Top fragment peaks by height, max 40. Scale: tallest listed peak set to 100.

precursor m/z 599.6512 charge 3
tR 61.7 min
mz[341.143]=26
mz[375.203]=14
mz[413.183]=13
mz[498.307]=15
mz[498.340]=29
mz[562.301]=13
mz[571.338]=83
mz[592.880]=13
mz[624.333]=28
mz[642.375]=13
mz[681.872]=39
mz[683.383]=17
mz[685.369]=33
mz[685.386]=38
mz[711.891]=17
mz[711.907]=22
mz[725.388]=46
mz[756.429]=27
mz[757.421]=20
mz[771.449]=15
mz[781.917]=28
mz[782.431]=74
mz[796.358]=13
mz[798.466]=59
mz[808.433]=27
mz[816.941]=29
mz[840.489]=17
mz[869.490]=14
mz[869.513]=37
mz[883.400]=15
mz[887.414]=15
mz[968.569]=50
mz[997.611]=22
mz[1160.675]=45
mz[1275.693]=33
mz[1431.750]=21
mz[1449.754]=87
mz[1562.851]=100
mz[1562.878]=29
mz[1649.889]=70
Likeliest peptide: AAMTPQ(+0.98)DLGLLNPWLR
ID confidence: highly likely
Bonds covered: 5 of 15 | Protein: Carbonic anhydrase (D1631_01990, A0A3M7LFR2) | Protein positions: 107-122 | Organism: Chryseobacterium nematophagum | Neutral mass: 1795.932 Da | Order not shown by the fragments: A1-T4, P5-L8, G9-L10, P13-R16
Ion assignments:
mz[341.143]=26 <n/a>
mz[375.203]=14 <n/a>
mz[413.183]=13 <n/a>
mz[498.307]=15 <n/a>
mz[498.340]=29 <n/a>
mz[562.301]=13 <n/a>
mz[571.338]=83 <y4>
mz[592.880]=13 <n/a>
mz[624.333]=28 <n/a>
mz[642.375]=13 <n/a>
mz[681.872]=39 <n/a>
mz[683.383]=17 <n/a>
mz[685.369]=33 <n/a>
mz[685.386]=38 <y5>
mz[711.891]=17 <y12^2>
mz[711.907]=22 <n/a>
mz[725.388]=46 <n/a>
mz[756.429]=27 <n/a>
mz[757.421]=20 <n/a>
mz[771.449]=15 <n/a>
mz[781.917]=28 <n/a>
mz[782.431]=74 <n/a>
mz[796.358]=13 <n/a>
mz[798.466]=59 <y6>
mz[808.433]=27 <n/a>
mz[816.941]=29 <n/a>
mz[840.489]=17 <n/a>
mz[869.490]=14 <n/a>
mz[869.513]=37 <n/a>
mz[883.400]=15 <n/a>
mz[887.414]=15 <n/a>
mz[968.569]=50 <y8>
mz[997.611]=22 <n/a>
mz[1160.675]=45 <n/a>
mz[1275.693]=33 <n/a>
mz[1431.750]=21 <n/a>
mz[1449.754]=87 <n/a>
mz[1562.851]=100 <n/a>
mz[1562.878]=29 <n/a>
mz[1649.889]=70 <n/a>

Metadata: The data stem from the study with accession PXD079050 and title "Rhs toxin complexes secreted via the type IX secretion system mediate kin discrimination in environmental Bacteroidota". The biological material was derived from Chryseobacterium nematophagum. Recorded for this sample: material: culture supernatant (secreted proteins); time: overnight culture; extract: TCA precipitation. Digested with trypsin. The measurements were made on timsTOF HT.